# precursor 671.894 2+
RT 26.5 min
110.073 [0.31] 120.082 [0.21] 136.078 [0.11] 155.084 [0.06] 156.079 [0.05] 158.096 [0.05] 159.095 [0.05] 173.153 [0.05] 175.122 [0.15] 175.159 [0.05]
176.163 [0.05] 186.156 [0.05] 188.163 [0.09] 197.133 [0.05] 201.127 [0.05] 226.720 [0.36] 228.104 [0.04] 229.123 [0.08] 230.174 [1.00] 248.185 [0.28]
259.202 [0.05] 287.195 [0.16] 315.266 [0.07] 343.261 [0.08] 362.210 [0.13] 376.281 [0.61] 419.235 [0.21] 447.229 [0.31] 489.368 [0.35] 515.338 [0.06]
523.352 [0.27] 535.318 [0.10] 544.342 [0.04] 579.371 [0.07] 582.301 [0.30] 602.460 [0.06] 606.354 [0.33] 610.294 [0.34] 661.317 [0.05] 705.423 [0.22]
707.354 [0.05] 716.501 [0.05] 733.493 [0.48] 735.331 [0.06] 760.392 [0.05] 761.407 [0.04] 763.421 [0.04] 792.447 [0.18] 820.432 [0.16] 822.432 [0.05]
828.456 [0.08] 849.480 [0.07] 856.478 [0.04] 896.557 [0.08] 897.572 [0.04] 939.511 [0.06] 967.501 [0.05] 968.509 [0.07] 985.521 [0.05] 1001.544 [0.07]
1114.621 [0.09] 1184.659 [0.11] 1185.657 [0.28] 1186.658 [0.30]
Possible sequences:
#1 [TMT6plex]-GC[Carbamidomethyl]YPIFK[TMT6plex] (near certain)
Calculated mass: 1341.7521 Da
Matched intensity: 49%
From protein: Large ribosomal subunit protein uL22c (rpl22, P56795)
Precursor neutral mass: 1341.773 Da
Peak annotations:
y1	376.281
y2	523.352
y4	733.493
y5	896.557
b1	287.195
b2	447.229
b3	610.294
b4	707.354
b5	820.432
b6	967.501
a1	259.202
a2	419.235
a3	582.301
a5	792.447
a6	939.511
imm(F)	120.082
imm(Y)	136.078
whole tag	230.174
y5 M+1	897.572

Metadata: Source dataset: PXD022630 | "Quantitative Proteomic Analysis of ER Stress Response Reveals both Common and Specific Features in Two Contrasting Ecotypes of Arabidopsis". The sample was obtained from Arabidopsis thaliana. The sample: material: whole seedlings. Proteolysis: trypsin. Precursors were fragmented using HCD; instrument: Q Exactive.